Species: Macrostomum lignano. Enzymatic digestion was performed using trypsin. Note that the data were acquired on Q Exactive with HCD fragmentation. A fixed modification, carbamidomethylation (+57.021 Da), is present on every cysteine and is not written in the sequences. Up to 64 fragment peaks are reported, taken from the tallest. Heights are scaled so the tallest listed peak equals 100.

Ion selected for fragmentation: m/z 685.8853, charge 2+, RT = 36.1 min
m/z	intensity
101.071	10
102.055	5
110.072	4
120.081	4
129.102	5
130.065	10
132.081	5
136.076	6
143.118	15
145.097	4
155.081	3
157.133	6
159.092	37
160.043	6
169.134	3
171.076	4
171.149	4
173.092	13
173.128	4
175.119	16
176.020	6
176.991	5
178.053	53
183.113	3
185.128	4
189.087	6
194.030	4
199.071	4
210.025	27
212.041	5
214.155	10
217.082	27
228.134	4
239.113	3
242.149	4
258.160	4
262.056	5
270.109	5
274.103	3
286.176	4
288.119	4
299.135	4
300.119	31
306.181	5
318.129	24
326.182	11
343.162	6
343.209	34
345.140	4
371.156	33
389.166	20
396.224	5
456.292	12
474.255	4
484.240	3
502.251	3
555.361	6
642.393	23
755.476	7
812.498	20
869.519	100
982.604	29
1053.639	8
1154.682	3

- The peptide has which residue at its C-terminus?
  R, that is, arginine.

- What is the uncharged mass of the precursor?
  1369.756 Da, which is the difference m/z − 1.00728 multiplied by 2.

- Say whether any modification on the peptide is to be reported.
  None.

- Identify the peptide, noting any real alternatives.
  * TDTAIGGLSVIPAR	99%

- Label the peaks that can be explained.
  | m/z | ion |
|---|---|
| 869.519 | y9 |
| 343.209 | y3 |
| 371.156 | b4-H2O |
| 300.119 | b3-H2O |
| 982.604 | y10 |
| 217.082 | b2 |
| 318.129 | b3 |
| 642.393 | y6 |
| 812.498 | y8 |
| 389.166 | b4 |
| 175.119 | y1 |
| 173.092 | int(TA) |
| 456.292 | y4 |
| 326.182 | y3-NH3 |
| 1053.639 | y11 |
| 755.476 | y7 |
| 555.361 | y5 |
| 189.087 | a2 |
| 157.133 | int(AI-CO) |
| 270.109 | int(DTA-H2O) |
| 288.119 | int(DTA) |
| 286.176 | int(TAI) |
| 242.149 | int(AIG) |
| 145.097 | int(TA-CO) |
| 228.134 | int(IGG) |
| 185.128 | int(AI) |
| 474.255 | a5 |
| 199.071 | b2-H2O |
| 155.081 | int(TA-H2O) |
| 484.240 | b5-H2O |
| 502.251 | b5 |
| 1154.682 | y12 |